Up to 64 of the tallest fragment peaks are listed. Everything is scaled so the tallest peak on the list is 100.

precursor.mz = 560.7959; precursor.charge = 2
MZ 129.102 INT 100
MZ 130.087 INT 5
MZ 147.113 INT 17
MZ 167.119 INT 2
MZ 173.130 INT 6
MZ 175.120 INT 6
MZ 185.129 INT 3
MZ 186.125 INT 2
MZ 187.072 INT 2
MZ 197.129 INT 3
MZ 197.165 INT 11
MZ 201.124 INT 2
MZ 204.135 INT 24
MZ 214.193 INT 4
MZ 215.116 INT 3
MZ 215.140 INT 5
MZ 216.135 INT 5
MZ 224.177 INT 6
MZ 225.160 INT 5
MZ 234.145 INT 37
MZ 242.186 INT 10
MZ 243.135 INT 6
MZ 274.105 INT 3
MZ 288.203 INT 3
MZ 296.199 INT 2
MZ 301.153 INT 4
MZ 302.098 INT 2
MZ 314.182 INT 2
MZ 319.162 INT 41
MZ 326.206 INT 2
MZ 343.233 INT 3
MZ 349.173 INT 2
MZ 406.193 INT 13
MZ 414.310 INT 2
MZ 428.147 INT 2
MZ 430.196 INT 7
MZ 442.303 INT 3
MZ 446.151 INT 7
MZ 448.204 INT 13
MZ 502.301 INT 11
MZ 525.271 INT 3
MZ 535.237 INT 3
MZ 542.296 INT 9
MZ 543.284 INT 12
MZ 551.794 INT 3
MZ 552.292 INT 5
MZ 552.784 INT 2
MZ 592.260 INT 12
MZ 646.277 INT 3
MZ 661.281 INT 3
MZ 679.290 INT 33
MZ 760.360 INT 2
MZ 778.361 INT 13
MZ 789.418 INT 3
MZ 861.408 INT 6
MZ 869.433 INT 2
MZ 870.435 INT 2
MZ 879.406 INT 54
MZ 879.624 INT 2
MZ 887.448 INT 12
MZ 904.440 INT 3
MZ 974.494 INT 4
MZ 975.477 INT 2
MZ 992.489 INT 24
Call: KLTVSGEGDSK
Chance of being right: 99%
Not ruled out: n/a
Mods: none
Error: +0.1 ppm
Bonds covered: 10 of 10
From protein: Endoplasmic reticulum transmembrane protein (101735495, A0A8R2ANS9)
Location: 211-221
Species: Bombyx mori
Observed mass: 1119.577 Da
Order not fixed by the main ion series: none
Assigned peaks:
m/z 129.102: y1-H2O
m/z 130.087: y1-NH3
m/z 147.113: y1
m/z 173.130: TV-CO internal
m/z 187.072: GE internal
m/z 197.129: LT-H2O internal
m/z 201.124: TV internal
m/z 214.193: a2
m/z 215.140: LT internal
m/z 216.135: y2-H2O
m/z 224.177: b2-H2O
m/z 225.160: b2-NH3
m/z 234.145: y2
m/z 242.186: b2
m/z 274.105: SGE internal
m/z 302.098: EGD internal
m/z 326.206: b3-NH3
m/z 343.233: b3
m/z 349.173: y3
m/z 406.193: y4
m/z 414.310: a4
m/z 442.303: b4
m/z 535.237: y5
m/z 551.794: precursor-H2O^2+
m/z 552.292: precursor-NH3^2+
m/z 592.260: y6
m/z 661.281: y7-H2O
m/z 679.290: y7
m/z 778.361: y8
m/z 869.433: b9-H2O
m/z 870.435: b9-H2O isotope
m/z 879.406: y9
m/z 887.448: b9
m/z 974.494: b10
m/z 975.477: y10-NH3
m/z 992.489: y10

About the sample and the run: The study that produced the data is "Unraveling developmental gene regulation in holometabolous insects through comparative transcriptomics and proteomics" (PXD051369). This sample is of Bombyx mori origin. Sample details: material: whole animal; time: egg, freshly laid (white); stage: egg. The protease used was trypsin. Instrument: Orbitrap Exploris 480 (fragmentation by HCD).